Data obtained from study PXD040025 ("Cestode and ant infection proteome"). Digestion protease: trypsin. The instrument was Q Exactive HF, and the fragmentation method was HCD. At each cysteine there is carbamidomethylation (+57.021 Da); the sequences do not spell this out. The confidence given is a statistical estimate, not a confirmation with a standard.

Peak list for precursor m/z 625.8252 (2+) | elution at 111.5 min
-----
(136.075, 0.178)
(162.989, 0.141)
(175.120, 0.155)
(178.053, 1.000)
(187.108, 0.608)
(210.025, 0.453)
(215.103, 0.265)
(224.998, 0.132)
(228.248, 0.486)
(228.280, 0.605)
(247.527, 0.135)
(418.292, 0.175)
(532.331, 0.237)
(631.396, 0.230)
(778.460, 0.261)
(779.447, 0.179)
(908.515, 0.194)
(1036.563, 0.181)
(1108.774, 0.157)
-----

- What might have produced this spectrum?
  DVEEFVLMLR
Estimated confidence: secure
Other candidates: none in contention

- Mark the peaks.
  y1 (175.120), a2 (187.108), b2 (215.103), y4 (532.331), y5 (631.396), y6 (778.460), y8 (1036.563)

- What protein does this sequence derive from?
  Apolipophorins (LOC112453878, A0A6J1PMU0, Temnothorax curvispinosus), residues 2635 to 2644 (not unique: other genes encoding it, 1).

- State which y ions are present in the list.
  y1, y4, y5, y6 and y8.

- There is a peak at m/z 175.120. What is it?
  It is y1 at m/z 175.120: the last residue (R), charge 1+.

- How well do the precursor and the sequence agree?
  With a calculated m/z of 625.8261, the error comes to -1.4 ppm.